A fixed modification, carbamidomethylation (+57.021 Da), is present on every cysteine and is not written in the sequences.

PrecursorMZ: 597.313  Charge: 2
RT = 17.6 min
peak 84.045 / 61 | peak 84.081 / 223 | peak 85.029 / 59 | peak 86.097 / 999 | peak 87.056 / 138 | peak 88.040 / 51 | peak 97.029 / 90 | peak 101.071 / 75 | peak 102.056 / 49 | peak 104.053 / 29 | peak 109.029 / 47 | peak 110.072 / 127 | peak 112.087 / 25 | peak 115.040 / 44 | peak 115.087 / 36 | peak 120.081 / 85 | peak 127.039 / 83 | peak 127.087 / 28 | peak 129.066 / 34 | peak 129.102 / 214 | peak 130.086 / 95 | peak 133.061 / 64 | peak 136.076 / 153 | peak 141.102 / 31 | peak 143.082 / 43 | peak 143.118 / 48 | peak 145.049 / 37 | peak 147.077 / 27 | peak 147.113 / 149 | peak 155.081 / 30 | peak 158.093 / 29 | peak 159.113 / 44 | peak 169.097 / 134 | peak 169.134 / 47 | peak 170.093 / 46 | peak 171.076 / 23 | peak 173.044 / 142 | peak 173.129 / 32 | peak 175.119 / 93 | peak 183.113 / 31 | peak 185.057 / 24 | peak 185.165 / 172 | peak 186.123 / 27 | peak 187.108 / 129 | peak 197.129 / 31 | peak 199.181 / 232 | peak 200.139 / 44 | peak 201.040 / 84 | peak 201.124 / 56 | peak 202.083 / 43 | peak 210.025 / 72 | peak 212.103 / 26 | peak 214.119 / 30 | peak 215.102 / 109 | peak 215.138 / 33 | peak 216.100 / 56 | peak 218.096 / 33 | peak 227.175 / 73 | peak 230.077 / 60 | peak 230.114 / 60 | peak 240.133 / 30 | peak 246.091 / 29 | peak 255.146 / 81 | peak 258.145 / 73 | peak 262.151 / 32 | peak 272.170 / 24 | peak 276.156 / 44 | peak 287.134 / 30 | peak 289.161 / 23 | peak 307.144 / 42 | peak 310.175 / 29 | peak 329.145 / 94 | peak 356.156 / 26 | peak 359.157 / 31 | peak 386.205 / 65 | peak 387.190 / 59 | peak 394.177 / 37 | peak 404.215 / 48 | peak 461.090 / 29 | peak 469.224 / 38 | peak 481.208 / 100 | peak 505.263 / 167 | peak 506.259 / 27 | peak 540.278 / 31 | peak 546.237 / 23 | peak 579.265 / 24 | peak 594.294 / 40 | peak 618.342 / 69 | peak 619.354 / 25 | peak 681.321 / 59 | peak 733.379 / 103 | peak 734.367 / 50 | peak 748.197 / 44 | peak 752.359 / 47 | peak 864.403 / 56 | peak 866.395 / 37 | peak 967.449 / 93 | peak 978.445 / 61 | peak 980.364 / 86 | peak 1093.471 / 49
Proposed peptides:
1) IITNASISSCK: 99%
Calculated mass: 1192.6122 Da
Bond coverage: 9 of 10
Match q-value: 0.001
Protein's organism: Plasmodium falciparum
Precursor neutral mass: 1192.611 Da
Order taken from the database: none
Ion assignments:
| m/z | ion |
|---|---|
| 147.11 | y1 |
| 307.14 | y2 |
| 394.18 | y3 |
| 481.21 | y4 |
| 594.29 | y5 |
| 681.32 | y6 |
| 752.36 | y7 |
| 866.40 | y8 |
| 967.45 | y9 |
| 227.18 | b2 |
| 129.10 | y1-H2O |
| 130.09 | y1-NH3 |
| 199.18 | a2 |
| 287.13 | internal TNA |
| 386.21 | internal NASI |
| 84.08 | imm. K-NH3 |
| 86.10 | imm. L/I |
| 87.06 | imm. N |

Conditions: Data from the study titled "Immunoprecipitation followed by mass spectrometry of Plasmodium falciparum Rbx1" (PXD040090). Species: Plasmodium falciparum 3D7. Protease: trypsin. Which instrument and fragmentation? Q Exactive HF and HCD.